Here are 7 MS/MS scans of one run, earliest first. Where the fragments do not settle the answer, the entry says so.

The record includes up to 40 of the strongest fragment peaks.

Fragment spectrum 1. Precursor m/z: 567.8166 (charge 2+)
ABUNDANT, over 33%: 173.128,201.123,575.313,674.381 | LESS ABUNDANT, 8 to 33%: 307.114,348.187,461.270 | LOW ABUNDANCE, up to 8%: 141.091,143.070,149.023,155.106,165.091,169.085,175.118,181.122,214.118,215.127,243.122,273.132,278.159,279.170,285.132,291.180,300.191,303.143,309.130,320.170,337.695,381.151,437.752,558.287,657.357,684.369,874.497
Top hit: no peptide assigned

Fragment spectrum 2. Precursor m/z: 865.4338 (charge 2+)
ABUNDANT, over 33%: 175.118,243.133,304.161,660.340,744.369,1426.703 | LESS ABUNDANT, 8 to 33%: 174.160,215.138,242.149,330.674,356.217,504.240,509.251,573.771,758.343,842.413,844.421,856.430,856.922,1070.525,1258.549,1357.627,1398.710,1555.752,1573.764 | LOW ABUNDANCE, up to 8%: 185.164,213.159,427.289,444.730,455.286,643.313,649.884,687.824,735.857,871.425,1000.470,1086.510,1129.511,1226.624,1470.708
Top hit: IQ(+0.98)LVEEELDRAQ(+0.98)ER 0.98
Matched peaks: 304.16 = y2, 660.34 = y5, 1426.70 = b12, 175.12 = y1, 243.13 = b2, 744.37 = y12(2+), 356.22 = b3, 1555.75 = b13, 1258.55 = y10-NH3, 573.77 = y9(2+), 856.92 = precursor-NH3(2+), 215.14 = a2, 509.25 = y8(2+), 504.24 = y4, 856.43 = precursor-H2O(2+), 1070.53 = b9, 1357.63 = y11-NH3, 842.41 = b7, 1398.71 = a12, 758.34 = y6-NH3, 1000.47 = y8-NH3, 1129.51 = y9-NH3, 1226.62 = b10, 643.31 = y5-NH3, 1470.71 = y12-NH3, 455.29 = b4, 185.16 = int. LV-CO, 687.82 = y11(2+), 735.86 = y12-NH3(2+), 871.43 = y7-NH3, 213.16 = int. LV, 444.73 = y7(2+), 427.29 = a4

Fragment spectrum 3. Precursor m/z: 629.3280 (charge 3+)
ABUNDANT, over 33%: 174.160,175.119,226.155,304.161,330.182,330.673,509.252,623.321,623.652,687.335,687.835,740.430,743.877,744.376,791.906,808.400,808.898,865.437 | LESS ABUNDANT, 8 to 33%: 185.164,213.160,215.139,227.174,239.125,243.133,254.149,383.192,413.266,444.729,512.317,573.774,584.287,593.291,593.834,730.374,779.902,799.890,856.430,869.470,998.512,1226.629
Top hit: RIQ(+0.98)LVEEELDRAQ(+0.98)ER 0.95
Matched peaks: 808.90 = y13(2+), 304.16 = y2, 175.12 = y1, 623.65 = precursor-NH3(3+), 744.38 = y12(2+), 330.67 = y5(2+), 687.84 = y11(2+), 791.91 = b13(2+), 865.44 = y14(2+), 740.43 = b6, 509.25 = y8(2+), 623.32 = precursor-H2O(3+), 869.47 = b7, 444.73 = y7(2+), 856.43 = b14(2+), 1226.63 = b10, 998.51 = b8, 243.13 = int. IQ(+0.98), 573.77 = y9(2+), 799.89 = y13-H2O(2+), 213.16 = int. LV, 512.32 = b4, 215.14 = int. IQ(+0.98)-CO, 185.16 = int. LV-CO

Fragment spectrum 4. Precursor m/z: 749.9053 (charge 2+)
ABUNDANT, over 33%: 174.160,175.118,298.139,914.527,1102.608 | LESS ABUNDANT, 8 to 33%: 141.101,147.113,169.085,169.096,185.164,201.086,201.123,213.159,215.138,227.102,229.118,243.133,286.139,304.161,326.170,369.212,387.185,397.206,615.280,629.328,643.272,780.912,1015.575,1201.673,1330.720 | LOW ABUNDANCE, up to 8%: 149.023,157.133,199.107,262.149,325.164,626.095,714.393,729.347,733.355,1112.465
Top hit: APQ(+0.98)VSTPTLVEISR 0.90
Matched peaks: 914.53 = y8, 1102.61 = y10, 298.14 = b3, 175.12 = y1, 169.10 = b2, 201.12 = int. IS, 326.17 = int. PQ(+0.98)V, 227.10 = int. PQ(+0.98), 1201.67 = y11, 286.14 = int. STP, 1015.58 = y9, 397.21 = b4, 369.21 = a4, 185.16 = int. LV-CO, 243.13 = int. EI, 215.14 = int. TL, 213.16 = int. LV, 1330.72 = y12, 387.19 = int. STPT, 229.12 = int. Q(+0.98)V, 141.10 = a2, 714.39 = y13(2+), 199.11 = int. TP, 262.15 = y2

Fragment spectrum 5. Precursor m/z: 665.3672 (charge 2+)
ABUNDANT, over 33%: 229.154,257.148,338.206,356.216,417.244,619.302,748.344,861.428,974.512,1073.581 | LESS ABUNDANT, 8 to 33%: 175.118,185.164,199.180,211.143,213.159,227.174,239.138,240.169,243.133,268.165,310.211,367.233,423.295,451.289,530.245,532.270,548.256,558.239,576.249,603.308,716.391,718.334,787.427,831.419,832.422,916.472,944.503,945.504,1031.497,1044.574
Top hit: QRKAALEEVER selected as M+1 0.70
Matched peaks: 175.12 = y1, 532.27 = y4, 1044.57 = y9, 916.47 = y8

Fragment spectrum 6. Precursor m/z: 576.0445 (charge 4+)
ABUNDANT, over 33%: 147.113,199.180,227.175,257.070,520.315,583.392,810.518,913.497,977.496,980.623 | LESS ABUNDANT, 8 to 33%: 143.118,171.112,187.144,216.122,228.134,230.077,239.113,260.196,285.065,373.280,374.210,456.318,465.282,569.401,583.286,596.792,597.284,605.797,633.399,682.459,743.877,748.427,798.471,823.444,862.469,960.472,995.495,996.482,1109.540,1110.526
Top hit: IITHPNFN(+0.98)GNTLDNDIM(+15.99)LIK selected as M+1 0.80
Matched peaks: 199.18 = a2, 977.50 = y8, 227.18 = b2, 913.50 = y8-CH4SO, 147.11 = y1, 520.32 = y4, 633.40 = y5, 239.11 = int. TH, 605.80 = b11(2+), 862.47 = y7, 465.28 = b4, 748.43 = y6, 1109.54 = b10, 995.50 = b9, 260.20 = y2, 960.47 = y8-NH3, 373.28 = y3, 187.14 = y3(2+), 597.28 = b11-NH3(2+), 569.40 = y5-CH4SO, 823.44 = b7, 596.79 = b11-H2O(2+), 798.47 = y7-CH4SO, 230.08 = int. DN, 456.32 = y4-CH4SO, 374.21 = int. IM(+15.99)L

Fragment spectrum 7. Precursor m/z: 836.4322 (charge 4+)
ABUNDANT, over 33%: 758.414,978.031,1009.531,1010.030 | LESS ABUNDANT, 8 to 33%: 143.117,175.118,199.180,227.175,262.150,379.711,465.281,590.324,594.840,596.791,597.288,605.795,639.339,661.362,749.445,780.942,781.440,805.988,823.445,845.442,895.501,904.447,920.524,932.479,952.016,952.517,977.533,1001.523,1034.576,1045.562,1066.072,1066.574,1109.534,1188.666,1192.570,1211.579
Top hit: not identified

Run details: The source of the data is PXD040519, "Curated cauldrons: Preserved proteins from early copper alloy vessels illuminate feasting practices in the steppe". Taxon: Ovis aries. Conditions of this sample: material: food residue from copper-alloy cauldron; setting: archaeological burial context. The enzyme used for digestion was trypsin. The measurements were made on Q Exactive.